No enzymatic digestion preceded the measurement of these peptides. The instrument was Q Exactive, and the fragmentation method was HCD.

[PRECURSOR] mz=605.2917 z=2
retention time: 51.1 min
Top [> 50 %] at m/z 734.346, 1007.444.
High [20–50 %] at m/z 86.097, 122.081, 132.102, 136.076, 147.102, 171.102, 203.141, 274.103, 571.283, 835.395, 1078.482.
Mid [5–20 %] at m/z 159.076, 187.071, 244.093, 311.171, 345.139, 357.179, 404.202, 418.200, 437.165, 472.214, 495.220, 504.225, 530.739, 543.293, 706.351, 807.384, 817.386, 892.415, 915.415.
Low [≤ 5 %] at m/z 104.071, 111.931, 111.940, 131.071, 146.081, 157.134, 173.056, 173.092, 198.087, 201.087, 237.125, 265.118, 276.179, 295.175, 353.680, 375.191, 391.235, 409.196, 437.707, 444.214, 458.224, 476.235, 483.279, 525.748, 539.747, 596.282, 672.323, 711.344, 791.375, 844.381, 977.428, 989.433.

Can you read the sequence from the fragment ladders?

The precursor at m/z 605.2917 with charge 2+ has a neutral mass of 1208.569 Da.

y series, read from the C-terminus, starting from water plus a proton (19.018):
y1 132.102: +113.084 = L/I
y2 203.141: +71.039 = A
y4 375.191: +172.050 = a gap that fits D + G (order open)
y5 476.235: +101.044 = T
Subtract the last y ion from the whole peptide (MH+): 733.34 = an unresolved gap

With a proton (1.007) as the starting point, the b ladder from the N-terminus reads:
b2 201.087: +200.080 = a gap that fits A + E, or C + P (order open)
b4 472.214: +271.127 = a gap that fits D + R (order open)
b5 571.283: +99.069 = V
b6 734.346: +163.063 = Y
b7 835.395: +101.049 = T
b8 892.415: +57.020 = G
b9 1007.444: +115.029 = D
b10 1078.482: +71.038 = A
Whole peptide (MH+, less water) minus the last b ion: 113.08 = L/I

Reading, N- to C-terminus: <gap 200.080><gap 271.127>VYTGDAL (unresolved stretches are given as masses). Mass does not tell L from I, so L stands for either.

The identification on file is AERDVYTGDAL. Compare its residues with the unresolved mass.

200.080: AE, 200.080 by calculation
271.127: RD, 271.128 by calculation
Calculated mass 1208.567 Da; observed 1208.569 Da.

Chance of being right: 99%
Assignments:
m/z 132.102: y(1)
m/z 203.141: y(2)
m/z 375.191: y(4)
m/z 476.235: y(5)
m/z 201.087: b(2)
m/z 472.214: b(4)
m/z 571.283: b(5)
m/z 734.346: b(6)
m/z 835.395: b(7)
m/z 418.200: b(7)^2
m/z 892.415: b(8)
m/z 1007.444: b(9)
m/z 504.225: b(9)^2
m/z 1078.482: b(10)
m/z 539.747: b(10)^2
m/z 357.179: y(4)-H2O
m/z 458.224: y(5)-H2O
m/z 817.386: b(7)-H2O
m/z 409.196: b(7)-H2O^2
m/z 437.707: b(8)-H2O^2
m/z 989.433: b(9)-H2O
m/z 495.220: b(9)-H2O^2
m/z 530.739: b(10)-H2O^2
m/z 173.092: a(2)
m/z 543.293: a(5)
m/z 706.351: a(6)
m/z 596.282: parent-H2O^2
m/z 159.076: int(TG)
m/z 173.056: int(GD)
m/z 187.071: int(DA)
m/z 237.125: int(YT-CO)
m/z 244.093: int(GDA)
m/z 265.118: int(YT)
m/z 274.103: int(TGD)
m/z 345.139: int(TGDA)
m/z 437.165: int(YTGD)
m/z 86.097: L/I immonium
m/z 136.076: Y immonium